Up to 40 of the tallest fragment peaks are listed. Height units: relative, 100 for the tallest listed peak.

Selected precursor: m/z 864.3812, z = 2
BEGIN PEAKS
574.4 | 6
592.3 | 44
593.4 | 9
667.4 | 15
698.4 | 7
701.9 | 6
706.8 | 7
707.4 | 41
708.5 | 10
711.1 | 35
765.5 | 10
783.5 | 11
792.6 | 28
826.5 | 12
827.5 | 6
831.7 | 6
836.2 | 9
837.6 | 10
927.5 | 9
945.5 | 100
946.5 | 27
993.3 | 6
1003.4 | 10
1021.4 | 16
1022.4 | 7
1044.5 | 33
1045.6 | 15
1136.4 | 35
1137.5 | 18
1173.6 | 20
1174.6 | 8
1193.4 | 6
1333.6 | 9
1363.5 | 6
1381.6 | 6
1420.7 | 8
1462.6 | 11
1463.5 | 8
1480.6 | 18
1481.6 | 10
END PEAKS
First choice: not identified

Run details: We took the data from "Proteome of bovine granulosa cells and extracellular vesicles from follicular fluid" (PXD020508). Sample: Bos taurus. The sample: material: follicular fluid extracellular vesicles; setting: small antral follicles 3-6 mm; extract: SDS-PAGE 10 bands, in-gel trypsin digest. The peptides come from proteins digested with trypsin. The peptides were measured on LTQ Orbitrap Velos. Fragment masses are of low resolution, good to about 0.5 m/z.